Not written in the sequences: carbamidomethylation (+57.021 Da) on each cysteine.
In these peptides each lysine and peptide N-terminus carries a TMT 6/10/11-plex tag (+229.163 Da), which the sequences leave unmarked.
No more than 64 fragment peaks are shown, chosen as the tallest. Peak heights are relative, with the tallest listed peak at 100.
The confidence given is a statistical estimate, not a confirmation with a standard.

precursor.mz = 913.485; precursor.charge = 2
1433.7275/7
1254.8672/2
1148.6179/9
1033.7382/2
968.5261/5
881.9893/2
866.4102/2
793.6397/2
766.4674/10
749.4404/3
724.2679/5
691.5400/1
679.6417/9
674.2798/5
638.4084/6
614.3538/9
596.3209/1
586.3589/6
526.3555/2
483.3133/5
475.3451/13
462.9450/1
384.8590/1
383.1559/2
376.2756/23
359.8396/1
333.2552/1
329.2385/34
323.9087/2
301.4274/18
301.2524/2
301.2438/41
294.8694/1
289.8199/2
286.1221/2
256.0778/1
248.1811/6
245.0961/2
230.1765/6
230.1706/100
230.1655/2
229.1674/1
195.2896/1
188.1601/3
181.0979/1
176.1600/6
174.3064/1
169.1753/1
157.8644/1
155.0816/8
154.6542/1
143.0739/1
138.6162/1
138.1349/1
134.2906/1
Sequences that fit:
1) VPGMPM[+15.9949]SDQYVK (0.98)
Modifications: oxidation on M6
Matched intensity: 71%
Backbone bonds with an ion: 8 of 11
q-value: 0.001
Organism: Mus musculus
Labelled peaks:
m/z 230.17: tag ion
m/z 286.12: PGM internal
m/z 301.24: a1
m/z 329.24: b1
m/z 376.28: y1
m/z 475.35: y2
m/z 483.31: b3
m/z 586.36: a4
m/z 614.35: b4
m/z 638.41: y3
m/z 749.44: y4-NH3
m/z 766.47: y4
m/z 968.53: y6
m/z 1148.62: y8-CH4SO
m/z 1433.73: y11-CH4SO

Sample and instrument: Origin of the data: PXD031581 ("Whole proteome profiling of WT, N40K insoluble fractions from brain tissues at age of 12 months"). The specimen is from Mus musculus. Recorded for this sample: run type: fraction series; material: hippocampus; time: 12 months of age; extract: RIPA-insoluble fraction (8 M urea, 2% SDS); tmt mix: wild type and N40K transgenic; fraction: 15. The peptides come from proteins digested with trypsin. Mass spectrometer: Q Exactive HF. Fragmentation method: HCD.